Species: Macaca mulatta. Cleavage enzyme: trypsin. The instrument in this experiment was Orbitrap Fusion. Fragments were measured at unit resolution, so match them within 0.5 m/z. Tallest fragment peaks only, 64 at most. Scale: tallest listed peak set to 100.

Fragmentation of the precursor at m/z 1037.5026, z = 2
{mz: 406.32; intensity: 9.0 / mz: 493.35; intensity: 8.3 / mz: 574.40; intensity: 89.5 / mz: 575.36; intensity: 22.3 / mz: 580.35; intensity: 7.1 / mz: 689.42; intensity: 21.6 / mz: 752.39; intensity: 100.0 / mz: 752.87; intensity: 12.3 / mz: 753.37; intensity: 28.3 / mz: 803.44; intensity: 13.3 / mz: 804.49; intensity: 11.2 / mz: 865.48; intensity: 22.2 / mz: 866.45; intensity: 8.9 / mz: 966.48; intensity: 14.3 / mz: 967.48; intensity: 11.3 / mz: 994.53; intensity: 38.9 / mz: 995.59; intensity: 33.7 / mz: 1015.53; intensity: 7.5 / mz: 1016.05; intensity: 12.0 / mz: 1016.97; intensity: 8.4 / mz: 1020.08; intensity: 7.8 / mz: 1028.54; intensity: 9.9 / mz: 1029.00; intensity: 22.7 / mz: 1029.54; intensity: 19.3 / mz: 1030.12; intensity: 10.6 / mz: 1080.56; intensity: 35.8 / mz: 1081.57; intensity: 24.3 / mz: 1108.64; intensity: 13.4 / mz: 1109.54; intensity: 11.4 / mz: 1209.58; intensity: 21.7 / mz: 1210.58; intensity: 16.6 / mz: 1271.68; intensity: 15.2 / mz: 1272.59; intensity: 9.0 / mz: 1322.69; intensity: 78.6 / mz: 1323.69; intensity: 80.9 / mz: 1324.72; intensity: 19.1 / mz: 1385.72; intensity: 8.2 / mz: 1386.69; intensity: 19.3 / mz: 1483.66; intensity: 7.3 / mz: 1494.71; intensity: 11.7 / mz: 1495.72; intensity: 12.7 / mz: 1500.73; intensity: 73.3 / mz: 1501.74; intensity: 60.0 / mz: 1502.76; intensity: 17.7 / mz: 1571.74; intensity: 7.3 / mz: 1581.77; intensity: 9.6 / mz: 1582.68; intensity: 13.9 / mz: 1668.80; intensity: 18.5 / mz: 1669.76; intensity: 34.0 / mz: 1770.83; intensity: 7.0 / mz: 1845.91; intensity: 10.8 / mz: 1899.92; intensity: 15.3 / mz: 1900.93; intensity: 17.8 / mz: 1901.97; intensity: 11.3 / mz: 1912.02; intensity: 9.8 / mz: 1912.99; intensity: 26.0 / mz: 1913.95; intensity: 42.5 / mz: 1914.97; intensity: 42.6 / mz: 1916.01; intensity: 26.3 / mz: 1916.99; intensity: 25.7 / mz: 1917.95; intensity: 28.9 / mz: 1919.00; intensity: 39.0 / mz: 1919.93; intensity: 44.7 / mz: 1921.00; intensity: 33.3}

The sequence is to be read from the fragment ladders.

A precursor at m/z 1037.5026 with charge 2+ means a neutral mass of 2072.991 Da.

Take water plus a proton (19.018) as the start and read the y series from the C-terminus:
y 574.40: +555.38 = an unread stretch
y 689.42: +115.02 = D
y 803.44: +114.02 = N
y 966.48: +163.04 = Y
y 1080.56: +114.08 = N
y 1209.58: +129.02 = E
y 1322.69: +113.11 = L/I
y 1494.71: +172.02 = perhaps A + T, or D + G (order unknown)
y 1581.77: +87.06 = S
y 1668.80: +87.03 = S
Subtract the last y ion from the whole peptide (MH+): 405.20 = T with the terminal +304.21

b ladder as read from the N-terminus, with a proton (1.007) as the base:
b1 406.32: +405.31 = T with the terminal +304.21
b2 493.35: +87.03 = S
b3 580.35: +87.00 = S
b5 752.39: +172.04 = perhaps A + T, or D + G (order unknown)
b6 865.48: +113.09 = L/I
b7 994.53: +129.05 = E
b8 1108.64: +114.11 = N
b9 1271.68: +163.04 = Y
b10 1385.72: +114.04 = N
b11 1500.73: +115.01 = D
b12 1571.74: +71.01 = A
b 1899.92: +328.18 = an unread stretch
How far from the last b ion to MH+ minus water? 156.07 = R

So far the sequence reads [TMTpro]-TSS{172.04}LENYNDA{328.18}R, with masses in place of the unread parts. I and L are not distinguished.

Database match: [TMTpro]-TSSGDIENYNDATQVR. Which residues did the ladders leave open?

The gap of 172.04 is GD, calculated 172.048.
The gap of 328.18 is TQV, calculated 328.175.
The peptide's calculated mass is 2072.994 Da.

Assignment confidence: secure, 99%
Peak identities:
574.40	y5
689.42	y6
803.44	y7
966.48	y8
1080.56	y9
1209.58	y10
1322.69	y11
1494.71	y13
1581.77	y14
1668.80	y15
406.32	b1
493.35	b2
580.35	b3
752.39	b5
865.48	b6
994.53	b7
1108.64	b8
1271.68	b9
1385.72	b10
1500.73	b11
1571.74	b12
1899.92	b15
1483.66	b11-17
1028.54	parent-18(2+)
575.36	y5 M+1
866.45	b6 M+1
967.48	y8 M+1
1081.57	y9 M+1
1109.54	b8 M+1
1210.58	y10 M+1
1272.59	b9 M+1
1323.69	y11 M+1
1495.72	y13 M+1
1501.74	b11 M+1
1900.93	b15 M+1